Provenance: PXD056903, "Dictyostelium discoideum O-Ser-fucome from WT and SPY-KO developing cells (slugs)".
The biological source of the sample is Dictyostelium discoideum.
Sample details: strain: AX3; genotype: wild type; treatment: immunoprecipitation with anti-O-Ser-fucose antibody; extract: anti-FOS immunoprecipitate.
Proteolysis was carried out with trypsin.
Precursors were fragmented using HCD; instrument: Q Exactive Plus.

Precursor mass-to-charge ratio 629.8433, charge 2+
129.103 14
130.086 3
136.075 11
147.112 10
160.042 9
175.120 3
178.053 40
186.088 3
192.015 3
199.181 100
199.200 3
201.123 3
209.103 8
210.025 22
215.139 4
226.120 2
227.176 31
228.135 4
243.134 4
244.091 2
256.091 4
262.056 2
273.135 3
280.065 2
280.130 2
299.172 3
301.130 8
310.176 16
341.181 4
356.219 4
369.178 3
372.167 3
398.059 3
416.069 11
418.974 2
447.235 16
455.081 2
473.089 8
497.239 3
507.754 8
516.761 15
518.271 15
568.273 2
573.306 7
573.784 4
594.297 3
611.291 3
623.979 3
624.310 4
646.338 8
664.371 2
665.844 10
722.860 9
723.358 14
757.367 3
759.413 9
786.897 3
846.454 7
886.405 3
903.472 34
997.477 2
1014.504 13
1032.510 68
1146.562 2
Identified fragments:
147.112 y1
310.176 y2
447.235 y3
518.271 y4
646.338 y5
759.413 y6
846.454 y7
903.472 y8
1032.510 y9
516.761 y9++
573.306 y10++
227.176 b2
356.219 b3
129.103 y1-H2O
130.086 y1-NH3
1014.504 y9-H2O
507.754 y9-H2O++
199.181 a2
201.123 SL internal
209.103 AH internal
215.139 IE-CO internal
243.134 IE internal
273.135 HY-CO internal
301.130 HY internal
372.167 AHY internal
136.075 Y immonium
Proposed peptide: LIEGSLQAHYK
Est. probability: 0.99
Modified residues: none
Formula: C57H91N15O17
Theoretical neutral mass: 1257.6717 Da
Cleavages seen: 10 of 10
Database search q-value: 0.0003